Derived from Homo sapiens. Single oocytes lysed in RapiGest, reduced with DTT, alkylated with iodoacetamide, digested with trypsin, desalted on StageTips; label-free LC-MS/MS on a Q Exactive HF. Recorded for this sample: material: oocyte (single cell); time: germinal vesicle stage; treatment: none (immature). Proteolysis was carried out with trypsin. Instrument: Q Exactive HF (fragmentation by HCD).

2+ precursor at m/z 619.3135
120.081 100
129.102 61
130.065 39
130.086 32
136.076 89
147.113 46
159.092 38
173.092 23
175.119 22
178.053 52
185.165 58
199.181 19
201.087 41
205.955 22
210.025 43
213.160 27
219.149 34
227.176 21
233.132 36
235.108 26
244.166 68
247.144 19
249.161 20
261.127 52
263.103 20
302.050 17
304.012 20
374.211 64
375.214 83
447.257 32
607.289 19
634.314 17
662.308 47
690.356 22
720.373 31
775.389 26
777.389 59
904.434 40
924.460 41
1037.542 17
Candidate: AELGFLESCLR 0.85
Mods: none
Bonds covered: 5 of 10
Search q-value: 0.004
Protein's organism: Homo sapiens
Neutral mass: 1236.612 Da
Order not shown by the fragments: A1-E2, G4-F5, E7-L10
Explained peaks:
y(1)	175.119
y(5)	607.289
y(6)	720.373
y(8)	924.460
y(9)	1037.542
b(2)	201.087
a(2)	173.092
imm(F)	120.081